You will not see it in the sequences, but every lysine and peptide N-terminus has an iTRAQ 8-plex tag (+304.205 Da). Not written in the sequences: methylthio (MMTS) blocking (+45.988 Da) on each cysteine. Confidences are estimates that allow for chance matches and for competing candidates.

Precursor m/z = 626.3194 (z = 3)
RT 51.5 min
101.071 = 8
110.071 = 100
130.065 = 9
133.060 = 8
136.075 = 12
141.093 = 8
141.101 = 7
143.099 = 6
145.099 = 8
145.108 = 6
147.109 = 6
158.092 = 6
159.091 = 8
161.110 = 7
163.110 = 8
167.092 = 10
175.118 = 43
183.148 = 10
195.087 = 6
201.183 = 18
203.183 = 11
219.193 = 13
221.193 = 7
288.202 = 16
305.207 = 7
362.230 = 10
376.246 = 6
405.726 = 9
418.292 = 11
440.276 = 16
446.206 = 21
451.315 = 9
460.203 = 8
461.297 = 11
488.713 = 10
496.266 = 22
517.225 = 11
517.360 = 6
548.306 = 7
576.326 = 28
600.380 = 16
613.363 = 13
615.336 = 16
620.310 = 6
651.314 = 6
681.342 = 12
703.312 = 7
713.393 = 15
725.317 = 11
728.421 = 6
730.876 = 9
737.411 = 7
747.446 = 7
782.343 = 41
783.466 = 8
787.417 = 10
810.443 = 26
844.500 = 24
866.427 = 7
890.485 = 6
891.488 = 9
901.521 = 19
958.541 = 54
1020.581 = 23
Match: GVDCGHGGPFGAVVVR
Confidence: secure
Calculated monoisotopic mass: 1875.9391 Da
Mass error: -1.4 ppm
Backbone bonds with an ion: 12 of 15
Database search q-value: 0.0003
Order not shown by the fragments: G11-A12
Peak identities: 175.118 -> y(1), 600.380 -> y(6), 747.446 -> y(7), 844.500 -> y(8), 901.521 -> y(9), 958.541 -> y(10), 548.306 -> y(11)(2+), 651.314 -> y(13)(2+), 362.230 -> b(1), 461.297 -> b(2), 576.326 -> b(3), 725.317 -> b(4), 782.343 -> b(5), 460.203 -> b(6)(2+), 488.713 -> b(7)(2+), 517.225 -> b(8)(2+), 703.312 -> b(12)(2+), 158.092 -> y(1)-NH3, 620.310 -> p-H2O(3+), 167.092 -> GH-CO internal, 195.087 -> GH internal, 110.071 -> immonium H

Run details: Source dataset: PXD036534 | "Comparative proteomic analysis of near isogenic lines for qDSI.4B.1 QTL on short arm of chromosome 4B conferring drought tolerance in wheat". Organism(s): Triticum aestivum. Experimental condition: strain: near-isogenic line pair qDSI.4B.1-8; material: flag leaf; time: 7 days after anthesis; fraction: 8. The peptides come from proteins digested with trypsin. Instrument used: Q Exactive HF.